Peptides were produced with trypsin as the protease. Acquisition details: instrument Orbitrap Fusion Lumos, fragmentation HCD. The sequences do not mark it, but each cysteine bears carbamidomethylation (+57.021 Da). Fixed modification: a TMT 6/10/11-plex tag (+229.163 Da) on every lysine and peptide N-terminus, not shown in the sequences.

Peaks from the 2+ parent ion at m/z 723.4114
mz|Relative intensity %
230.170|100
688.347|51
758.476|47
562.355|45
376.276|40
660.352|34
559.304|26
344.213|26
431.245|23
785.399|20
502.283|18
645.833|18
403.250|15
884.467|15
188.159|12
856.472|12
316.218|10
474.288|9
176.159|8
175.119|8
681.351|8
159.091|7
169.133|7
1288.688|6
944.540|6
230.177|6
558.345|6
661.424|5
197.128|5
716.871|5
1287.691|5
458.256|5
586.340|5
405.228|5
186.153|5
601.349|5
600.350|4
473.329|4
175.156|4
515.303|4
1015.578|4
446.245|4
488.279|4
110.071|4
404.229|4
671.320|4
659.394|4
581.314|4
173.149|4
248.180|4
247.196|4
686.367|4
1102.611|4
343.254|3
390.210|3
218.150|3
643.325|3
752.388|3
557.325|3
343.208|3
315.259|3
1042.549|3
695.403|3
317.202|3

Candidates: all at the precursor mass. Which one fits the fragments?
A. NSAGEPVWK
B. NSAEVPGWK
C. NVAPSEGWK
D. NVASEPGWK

(A)
Per candidate, the matched b and y ions number 14 for A, 9 for B, 6 for C and 7 for D.

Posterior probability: 99%
Identified fragments: W immonium at 159.091; int. PV-CO at 169.133; int. PV at 197.128; intact tag at 230.170; a1 at 316.218; b1 at 344.213; y1 at 376.276; a2 at 403.250; b2 at 431.245; a3 at 474.288; b3 at 502.283; b4 at 559.304; y2 at 562.355; a5 at 660.352; y3 at 661.424; b5-NH3 at 671.320; b5 at 688.347; y4 at 758.476; b6 at 785.399; a7 at 856.472; b7 at 884.467; y6 at 944.540; y7 at 1015.578; y8 at 1102.611